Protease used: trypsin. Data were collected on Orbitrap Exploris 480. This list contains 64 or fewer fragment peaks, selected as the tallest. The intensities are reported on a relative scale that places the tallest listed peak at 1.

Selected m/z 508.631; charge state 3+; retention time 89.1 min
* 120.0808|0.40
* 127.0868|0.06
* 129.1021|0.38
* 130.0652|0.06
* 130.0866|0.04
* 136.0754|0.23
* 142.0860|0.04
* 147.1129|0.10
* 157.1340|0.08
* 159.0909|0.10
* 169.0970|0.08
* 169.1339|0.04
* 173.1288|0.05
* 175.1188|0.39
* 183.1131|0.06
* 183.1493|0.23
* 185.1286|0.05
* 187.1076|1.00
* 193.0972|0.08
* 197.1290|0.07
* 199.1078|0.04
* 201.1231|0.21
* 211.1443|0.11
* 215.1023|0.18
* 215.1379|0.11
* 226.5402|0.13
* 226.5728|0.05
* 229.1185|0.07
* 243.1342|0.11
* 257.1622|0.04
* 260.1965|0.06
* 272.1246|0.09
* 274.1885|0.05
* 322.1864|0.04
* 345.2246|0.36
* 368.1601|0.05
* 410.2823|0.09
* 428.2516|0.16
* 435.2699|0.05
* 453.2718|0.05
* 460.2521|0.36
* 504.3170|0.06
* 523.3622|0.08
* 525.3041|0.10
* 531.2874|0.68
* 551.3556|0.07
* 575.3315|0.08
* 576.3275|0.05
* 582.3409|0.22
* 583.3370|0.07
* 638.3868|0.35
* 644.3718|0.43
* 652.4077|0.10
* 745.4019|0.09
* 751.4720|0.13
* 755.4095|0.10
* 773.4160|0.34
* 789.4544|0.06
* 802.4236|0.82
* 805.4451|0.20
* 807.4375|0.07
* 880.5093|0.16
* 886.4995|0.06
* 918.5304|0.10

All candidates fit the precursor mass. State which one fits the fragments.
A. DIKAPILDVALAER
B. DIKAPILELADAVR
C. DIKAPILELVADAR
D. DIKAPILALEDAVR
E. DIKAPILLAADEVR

Answer B: DIKAPILELADAVR. Matched b and y ions by option: 8 for A, 14 for B, 11 for C, 11 for D and 9 for E.

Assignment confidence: almost certain
Annotated peaks: 175.1188: y1, 274.1885: y2, 345.2246: y3, 460.2521: y4, 531.2874: y5, 644.3718: y6, 773.4160: y7, 886.4995: y8, 229.1185: b2, 428.2516: b4, 525.3041: b5, 638.3868: b6, 751.4720: b7, 880.5093: b8, 257.1622: y2-NH3, 755.4095: y7-H2O, 575.3315: y11-H2O²⁺, 201.1231: a2, 453.2718: PILE internal